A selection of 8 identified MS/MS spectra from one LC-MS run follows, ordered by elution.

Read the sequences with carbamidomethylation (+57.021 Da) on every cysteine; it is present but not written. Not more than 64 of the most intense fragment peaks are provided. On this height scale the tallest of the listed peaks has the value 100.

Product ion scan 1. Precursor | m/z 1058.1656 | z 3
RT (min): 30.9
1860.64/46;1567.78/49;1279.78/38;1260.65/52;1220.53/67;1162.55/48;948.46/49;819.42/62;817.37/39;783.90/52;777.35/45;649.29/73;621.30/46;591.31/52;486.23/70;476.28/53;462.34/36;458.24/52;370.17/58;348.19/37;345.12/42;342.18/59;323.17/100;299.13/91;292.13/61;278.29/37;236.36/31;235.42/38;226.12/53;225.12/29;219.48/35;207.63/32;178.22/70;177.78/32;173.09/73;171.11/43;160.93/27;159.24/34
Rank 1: TASGAPGPAYYQQQADYKIDVELDDKNSK, probability 90%
Modified residues: none
Matched peaks:
173.09	b2
226.12	int(GAP)
299.13	b4-H2O
323.17	int(APGP)
348.19	y3
370.17	b5-H2O
476.28	y4
486.23	int(PGPAY)
591.31	y5
621.30	b8-H2O
649.29	int(PGPAYY)
783.90	y13^2+
819.42	y7
948.46	y8
1162.55	y10

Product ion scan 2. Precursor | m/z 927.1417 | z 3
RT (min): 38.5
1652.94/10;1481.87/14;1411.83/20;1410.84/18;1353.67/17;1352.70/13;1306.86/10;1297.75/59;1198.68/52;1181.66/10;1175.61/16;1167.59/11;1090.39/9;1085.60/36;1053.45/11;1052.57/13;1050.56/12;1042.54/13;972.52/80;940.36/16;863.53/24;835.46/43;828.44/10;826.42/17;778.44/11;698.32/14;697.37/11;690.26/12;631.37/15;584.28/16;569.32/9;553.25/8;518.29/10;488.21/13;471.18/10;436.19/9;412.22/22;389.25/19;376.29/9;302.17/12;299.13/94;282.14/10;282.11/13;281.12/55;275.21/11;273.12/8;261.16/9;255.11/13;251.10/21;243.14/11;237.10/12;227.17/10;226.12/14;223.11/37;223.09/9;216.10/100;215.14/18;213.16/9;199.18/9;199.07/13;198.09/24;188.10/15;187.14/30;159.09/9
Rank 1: NTTISYSDSGTGNAIVLLHGFLENKK, probability 99%
Modified residues: none
Matched peaks:
187.14	int(TI-CO)
188.10	a2
198.09	b2-H2O
199.07	b2-NH3
199.18	int(LL-CO)
213.16	int(IV)
215.14	int(TI)
216.10	b2
223.11	int(SY-CO)
227.17	int(LL)
243.14	int(NK)
251.10	int(SY)
255.11	int(TGN-H2O)
261.16	int(FL)
273.12	int(TGN)
275.21	y2
299.13	b3-H2O
302.17	int(TIS)
389.25	y3
412.22	b4-H2O
518.29	y4
631.37	y5
778.44	y6
835.46	y7
972.52	y8
1050.56	y20^2+
1085.60	y9
1175.61	y22^2+
1181.66	y10-NH3
1198.68	y10
1297.75	y11
1410.84	y12
1481.87	y13
1652.94	y15

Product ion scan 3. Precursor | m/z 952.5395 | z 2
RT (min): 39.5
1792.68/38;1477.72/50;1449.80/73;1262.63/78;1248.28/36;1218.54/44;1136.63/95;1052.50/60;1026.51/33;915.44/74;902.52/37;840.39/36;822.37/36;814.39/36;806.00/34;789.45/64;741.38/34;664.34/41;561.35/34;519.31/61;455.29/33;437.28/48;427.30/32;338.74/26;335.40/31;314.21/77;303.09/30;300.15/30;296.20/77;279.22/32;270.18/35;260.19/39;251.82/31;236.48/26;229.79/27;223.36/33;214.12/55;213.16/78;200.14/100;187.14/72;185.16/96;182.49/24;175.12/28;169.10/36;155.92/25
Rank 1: AAAKLALESFLGNVGTTLK, probability 90%
Modified residues: none
Matched peaks:
214.12	b3
260.19	y2
427.30	a5
437.28	b5-H2O
455.29	b5
519.31	y5
789.45	y8
902.52	y9
1136.63	y11
1449.80	y14
Probable second peptide in the scan: VLTIGGTPLHTFEDYIK (2+), giving b2 213.16, b3 314.21, y6 814.39, y7 915.44, y8 1052.50, y10 1262.63, y13 1477.72

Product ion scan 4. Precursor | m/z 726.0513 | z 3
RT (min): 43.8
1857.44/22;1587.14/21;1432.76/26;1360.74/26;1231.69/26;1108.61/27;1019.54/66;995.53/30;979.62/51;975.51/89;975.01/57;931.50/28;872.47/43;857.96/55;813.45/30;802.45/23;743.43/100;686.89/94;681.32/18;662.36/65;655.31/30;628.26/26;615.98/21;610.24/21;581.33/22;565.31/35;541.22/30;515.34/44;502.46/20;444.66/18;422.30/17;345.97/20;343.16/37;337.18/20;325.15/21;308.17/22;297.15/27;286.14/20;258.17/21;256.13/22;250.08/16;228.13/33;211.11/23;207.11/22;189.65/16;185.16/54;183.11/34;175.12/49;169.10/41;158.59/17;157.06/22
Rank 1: LNSFNDLGLLCVTVDALRR, probability 90%
Modified residues: only the fixed ones
Matched peaks:
175.12	y1
211.11	b2-NH3
228.13	b2
258.17	y4^2+
286.14	int(DLG)
297.15	b3-H2O
343.16	int(NDL)
515.34	y4
686.89	y12^2+
743.43	y13^2+
813.45	y7-NH3
857.96	y15^2+
931.50	y16^2+
975.01	y17^2+
975.51	y17^2+ isotope

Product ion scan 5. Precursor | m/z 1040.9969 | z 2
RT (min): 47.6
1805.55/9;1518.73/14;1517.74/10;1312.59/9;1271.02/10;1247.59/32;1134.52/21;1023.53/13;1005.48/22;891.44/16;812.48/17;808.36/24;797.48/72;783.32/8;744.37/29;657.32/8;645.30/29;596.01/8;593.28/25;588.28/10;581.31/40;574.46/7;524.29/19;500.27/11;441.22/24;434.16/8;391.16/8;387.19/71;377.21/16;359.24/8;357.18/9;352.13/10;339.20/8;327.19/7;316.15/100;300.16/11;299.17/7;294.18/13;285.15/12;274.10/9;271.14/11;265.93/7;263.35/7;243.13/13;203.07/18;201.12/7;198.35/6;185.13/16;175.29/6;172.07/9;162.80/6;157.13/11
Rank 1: SDIAINGVLENFYGFM[+15.9949]FK, probability 99%
Modified residues: oxidation on M16
Matched peaks:
203.07	b2
271.14	int(NGV)
285.15	int(ING)
294.18	y2
299.17	int(AIN)
300.16	int(DIA)
316.15	b3
352.13	int(GFM[+15.9949])
357.18	int(LEN)
377.21	y3-CH4SO
387.19	b4
391.16	int(ENF)
441.22	y3
500.27	b5
524.29	y4-CH4SO
581.31	y5-CH4SO
588.28	y4
645.30	y5
744.37	y6-CH4SO
808.36	y6
891.44	y7-CH4SO
1005.48	y8-CH4SO
1134.52	y9-CH4SO
1517.74	y13-CH4SO
1518.73	y13-CH4SO isotope

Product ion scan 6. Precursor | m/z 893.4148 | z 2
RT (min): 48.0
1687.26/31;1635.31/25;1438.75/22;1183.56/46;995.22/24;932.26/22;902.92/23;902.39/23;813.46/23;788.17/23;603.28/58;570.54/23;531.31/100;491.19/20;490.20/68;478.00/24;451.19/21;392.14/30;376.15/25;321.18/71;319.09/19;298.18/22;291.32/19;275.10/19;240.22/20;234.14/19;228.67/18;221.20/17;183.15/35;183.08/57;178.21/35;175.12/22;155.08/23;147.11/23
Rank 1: [+42.0106]-MTTNLFEDFNPISSK, probability 99%
Modified residues: acetylation on the N-terminus
Matched peaks:
147.11	y1
234.14	y2
275.10	b2
298.18	int(PIS)
321.18	y3
376.15	b3
392.14	int(FED)
490.20	b4
531.31	y5
603.28	b5
1183.56	y10

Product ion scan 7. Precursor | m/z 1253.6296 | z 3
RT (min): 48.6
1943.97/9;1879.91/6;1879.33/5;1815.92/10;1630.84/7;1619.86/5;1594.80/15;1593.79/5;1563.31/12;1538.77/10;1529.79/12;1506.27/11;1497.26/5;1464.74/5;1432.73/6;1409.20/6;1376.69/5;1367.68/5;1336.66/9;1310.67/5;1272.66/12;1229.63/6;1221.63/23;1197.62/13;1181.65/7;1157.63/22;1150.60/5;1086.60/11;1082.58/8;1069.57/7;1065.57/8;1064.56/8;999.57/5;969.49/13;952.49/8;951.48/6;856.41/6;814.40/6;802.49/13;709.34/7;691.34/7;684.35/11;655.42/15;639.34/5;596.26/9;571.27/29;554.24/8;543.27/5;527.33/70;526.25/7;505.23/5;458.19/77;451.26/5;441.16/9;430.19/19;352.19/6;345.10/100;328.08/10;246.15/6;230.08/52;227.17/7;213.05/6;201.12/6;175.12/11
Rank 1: NDDIILFIDEIHTIVGAGGATGSLDASNM[+15.9949]FKPALAR, probability 90%
Modified residues: oxidation on M29
Matched peaks:
175.12	y1
201.12	int(SL)
213.05	b2-NH3
227.17	int(II)
230.08	b2
246.15	y2
328.08	b3-NH3
345.10	b3
352.19	int(IHT)
430.19	a4
441.16	b4-NH3
451.26	int(HTIV)
458.19	b4
505.23	int(FIDE)
527.33	y5
543.27	a5
554.24	b5-NH3
571.27	b5
655.42	y6
684.35	b6
802.49	y7
814.40	b7-NH3
999.57	y9-CH4SO
1086.60	y10-CH4SO
1150.60	y10
1157.63	y11-CH4SO
1197.62	y25-CH4SO^2+
1221.63	y11
1229.63	y25^2+
1272.66	y12-CH4SO
1336.66	y12
1432.73	y13-NH3
1464.74	y29^2+
1529.79	y15-CH4SO
1593.79	y15
1594.80	y31^2+
1630.84	y16-CH4SO
1815.92	y19-CH4SO
1879.91	y19
1943.97	y21-CH4SO

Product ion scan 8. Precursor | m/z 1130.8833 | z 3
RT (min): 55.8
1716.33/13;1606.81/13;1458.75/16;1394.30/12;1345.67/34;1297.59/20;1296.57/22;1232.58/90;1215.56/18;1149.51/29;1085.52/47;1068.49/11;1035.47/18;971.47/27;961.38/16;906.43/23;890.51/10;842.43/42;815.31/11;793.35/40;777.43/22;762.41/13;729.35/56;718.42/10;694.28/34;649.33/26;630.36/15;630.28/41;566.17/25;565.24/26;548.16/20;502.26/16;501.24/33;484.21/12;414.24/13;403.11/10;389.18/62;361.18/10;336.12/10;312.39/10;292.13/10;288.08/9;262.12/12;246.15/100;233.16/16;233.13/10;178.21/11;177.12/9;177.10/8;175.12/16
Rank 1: YGDDDLTAGALKPYQLFLIFNELVEGM[+15.9949]DAR, probability 90%
Modified residues: oxidation on M27
Matched peaks:
175.12	y1
246.15	y2
288.08	int(GDD)
336.12	b3
361.18	y3
389.18	int(PYQ)
403.11	int(GDDD)
501.24	y5-CH4SO
502.26	int(PYQL)
548.16	b5-H2O
565.24	y5
566.17	b5
630.28	y6-CH4SO
649.33	int(PYQLF)
694.28	y6
729.35	y7-CH4SO
762.41	int(PYQLFL)
793.35	y7
842.43	y8-CH4SO
906.43	y8
961.38	b10-H2O
971.47	y9-CH4SO
1035.47	y9
1085.52	y10-CH4SO
1149.51	y10
1232.58	y11-CH4SO
1296.57	y11
1345.67	y12-CH4SO
1458.75	y13-CH4SO

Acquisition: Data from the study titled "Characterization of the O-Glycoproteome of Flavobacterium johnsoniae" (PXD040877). Species of origin: Flavobacterium johnsoniae UW101. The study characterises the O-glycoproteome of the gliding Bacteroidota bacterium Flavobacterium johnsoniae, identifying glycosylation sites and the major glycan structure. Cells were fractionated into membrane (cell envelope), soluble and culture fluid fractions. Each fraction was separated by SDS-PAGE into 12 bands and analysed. Protein digestion was performed with trypsin. The data come from Orbitrap Fusion Lumos.